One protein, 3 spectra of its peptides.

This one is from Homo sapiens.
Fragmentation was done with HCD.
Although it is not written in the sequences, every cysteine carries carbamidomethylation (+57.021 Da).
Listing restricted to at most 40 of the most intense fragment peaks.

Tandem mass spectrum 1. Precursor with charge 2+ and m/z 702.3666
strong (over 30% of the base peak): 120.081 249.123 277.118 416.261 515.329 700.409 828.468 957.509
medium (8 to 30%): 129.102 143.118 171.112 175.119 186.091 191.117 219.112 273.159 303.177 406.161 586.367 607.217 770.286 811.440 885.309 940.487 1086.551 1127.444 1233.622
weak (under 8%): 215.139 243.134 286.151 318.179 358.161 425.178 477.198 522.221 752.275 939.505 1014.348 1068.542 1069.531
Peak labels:
m/z 175.119: y1 +R
m/z 303.177: y2 +Q
m/z 416.261: y3 +L
m/z 515.329: y4 +V
m/z 586.367: y5 +A
m/z 700.409: y6 +N
m/z 828.468: y7 +Q
m/z 957.509: y8 +E
m/z 1086.551: y9 +E
m/z 1233.622: y10 +F
m/z 171.112: b2 +VA
m/z 318.179: b3 +F
m/z 286.151: y2-NH3
m/z 811.440: y7-NH3
m/z 939.505: y8-H2O
m/z 940.487: y8-NH3
m/z 1068.542: y9-H2O
m/z 1069.531: y9-NH3
m/z 143.118: a2
m/z 191.117: internal AF-CO
m/z 219.112: internal AF
m/z 249.123: internal FE-CO
m/z 277.118: internal FE
m/z 406.161: internal FEE
m/z 477.198: internal AFEE
m/z 120.081: immonium F
Putative peptide: VAFEEQNAVLQR
How sure: 99%

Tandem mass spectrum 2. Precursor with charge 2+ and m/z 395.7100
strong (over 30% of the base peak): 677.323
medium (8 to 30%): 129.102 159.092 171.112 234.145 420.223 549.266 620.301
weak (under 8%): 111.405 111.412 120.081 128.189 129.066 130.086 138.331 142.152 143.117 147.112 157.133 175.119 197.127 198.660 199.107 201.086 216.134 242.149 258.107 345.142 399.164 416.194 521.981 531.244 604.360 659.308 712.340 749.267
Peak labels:
m/z 147.112: y1 +K
m/z 234.145: y2 +S
m/z 420.223: y3 +W
m/z 549.266: y4 +E
m/z 620.301: y5 +A
m/z 677.323: y6 +G
m/z 171.112: b2 +LG
m/z 242.149: b3 +A
m/z 129.102: y1-H2O
m/z 130.086: y1-NH3
m/z 216.134: y2-H2O
m/z 659.308: y6-H2O
m/z 143.117: a2
m/z 129.066: internal GA
m/z 201.086: internal AE
m/z 258.107: internal GAE
m/z 159.092: immonium W
Putative peptide: LGAEWSK
How sure: 90%

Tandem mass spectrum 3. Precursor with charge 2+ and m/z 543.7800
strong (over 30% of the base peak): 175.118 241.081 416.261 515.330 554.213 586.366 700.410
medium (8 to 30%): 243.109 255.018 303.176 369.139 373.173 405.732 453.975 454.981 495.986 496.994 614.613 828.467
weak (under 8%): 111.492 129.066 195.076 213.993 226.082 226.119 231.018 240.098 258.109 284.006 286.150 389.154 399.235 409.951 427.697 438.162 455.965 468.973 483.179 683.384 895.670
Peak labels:
m/z 175.118: y1 +R
m/z 303.176: y2 +Q
m/z 416.261: y3 +L
m/z 515.330: y4 +V
m/z 586.366: y5 +A
m/z 700.410: y6 +N
m/z 828.467: y7 +Q
m/z 286.150: y2-NH3
m/z 399.235: y3-NH3
m/z 683.384: y6-NH3
m/z 241.081: b2-H2O
m/z 369.139: b3-H2O
m/z 483.179: b4-H2O
m/z 240.098: internal EQ-H2O
m/z 243.109: internal QN
m/z 258.109: internal EQ
Putative peptide: EEQNAVLQR
How sure: 99%

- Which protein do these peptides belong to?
  SWI/SNF-related matrix-associated actin-dependent regulator of chromatin subfamily E member 1-related (HMG20B, Q9P0W2).

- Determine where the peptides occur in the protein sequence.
  LGAEWSK (104-110), VAFEEQNAVLQR (211-222), EEQNAVLQR (214-222).

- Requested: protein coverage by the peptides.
  6% of the sequence (19 out of 317 residues).